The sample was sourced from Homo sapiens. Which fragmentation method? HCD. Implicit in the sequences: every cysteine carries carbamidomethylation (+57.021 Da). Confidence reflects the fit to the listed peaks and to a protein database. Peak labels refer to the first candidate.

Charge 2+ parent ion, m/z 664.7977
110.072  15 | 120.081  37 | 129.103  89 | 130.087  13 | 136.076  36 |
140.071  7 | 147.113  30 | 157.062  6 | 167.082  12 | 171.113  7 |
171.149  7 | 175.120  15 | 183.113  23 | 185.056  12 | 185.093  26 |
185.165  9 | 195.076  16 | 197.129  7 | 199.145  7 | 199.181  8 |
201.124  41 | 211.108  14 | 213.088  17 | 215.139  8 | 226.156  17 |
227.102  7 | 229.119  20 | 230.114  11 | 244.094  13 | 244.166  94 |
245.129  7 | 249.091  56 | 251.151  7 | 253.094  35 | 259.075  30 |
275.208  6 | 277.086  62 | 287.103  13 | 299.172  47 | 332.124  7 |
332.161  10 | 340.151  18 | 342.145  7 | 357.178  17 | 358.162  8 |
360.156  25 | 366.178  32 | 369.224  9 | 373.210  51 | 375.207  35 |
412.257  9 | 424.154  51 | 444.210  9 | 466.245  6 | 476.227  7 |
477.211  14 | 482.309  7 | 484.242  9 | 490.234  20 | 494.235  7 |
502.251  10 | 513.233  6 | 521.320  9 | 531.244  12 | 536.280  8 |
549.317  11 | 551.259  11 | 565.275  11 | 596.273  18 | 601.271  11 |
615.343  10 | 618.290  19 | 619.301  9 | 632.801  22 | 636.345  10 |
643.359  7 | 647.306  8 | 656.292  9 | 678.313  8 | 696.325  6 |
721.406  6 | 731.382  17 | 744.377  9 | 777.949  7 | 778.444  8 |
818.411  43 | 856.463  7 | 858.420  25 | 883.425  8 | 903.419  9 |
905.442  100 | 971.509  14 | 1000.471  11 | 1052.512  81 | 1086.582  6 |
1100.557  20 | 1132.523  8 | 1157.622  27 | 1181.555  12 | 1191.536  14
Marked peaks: y(1) at 147.113, y(2) at 244.166, y(3) at 375.207, y(4) at 490.234, y(5) at 618.290, y(6) at 731.382, y(7) at 818.411, y(8) at 905.442, y(9) at 1052.512, y(10) at 1181.555, b(2) at 277.086, b(3) at 424.154, y(1)-H2O at 129.103, y(1)-NH3 at 130.087, y(2)-H2O at 226.156, y(5)-NH3 at 601.271, b(2)-CH4SO at 213.088, b(2)-H2O at 259.075, b(3)-CH4SO at 360.156, b(6)-CH4SO at 647.306, a(2) at 249.091, prec-CH4SO^2 at 632.801, prec-NH3^2 at 656.292, internal LQD at 357.178, internal SLQD at 444.210, Imm-F at 120.081
Plausible peptides:
#1 M(+15.99)EFSSLQDMPK (99%)
PTMs: oxidation on M1; Elemental formula: C56H89N13O20S2; Precursor mass error: +1.5 ppm; Protein: Cell cycle and apoptosis regulator protein 2 (CCAR2, Q8N163); Residues: 683-693; Protein's organism: Homo sapiens; Precursor neutral mass: 1327.581 Da